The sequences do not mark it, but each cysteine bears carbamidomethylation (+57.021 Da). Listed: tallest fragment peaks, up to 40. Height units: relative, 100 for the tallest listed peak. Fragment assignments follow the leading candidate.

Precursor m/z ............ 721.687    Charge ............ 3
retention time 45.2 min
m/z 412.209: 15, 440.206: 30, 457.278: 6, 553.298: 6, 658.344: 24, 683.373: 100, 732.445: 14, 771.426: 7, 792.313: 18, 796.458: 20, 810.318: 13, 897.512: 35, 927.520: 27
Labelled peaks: 457.28 is y4; 683.37 is y6; 796.46 is y7; 897.51 is y8; 810.32 is b7; 792.31 is b7-H2O
Suggested sequence: DTEYDSVLDDLTLPENVPK
Confidence: strong, 90%
Molecular formula: C94H147N21O37
Explained intensity: 61%
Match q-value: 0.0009
Measured neutral mass: 2162.039 Da
Order not fixed by the main ion series: D1-V7, L8-L11, P14-E15, N16-K19

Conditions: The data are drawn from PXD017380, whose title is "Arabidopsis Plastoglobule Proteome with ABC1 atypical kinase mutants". The sample was obtained from Arabidopsis thaliana. Experimental condition: strain: Col-0; time: 2.5 weeks growth; medium: soil, 16 hour photoperiod. Enzyme used for proteolysis: trypsin. Analysis was carried out on Q Exactive.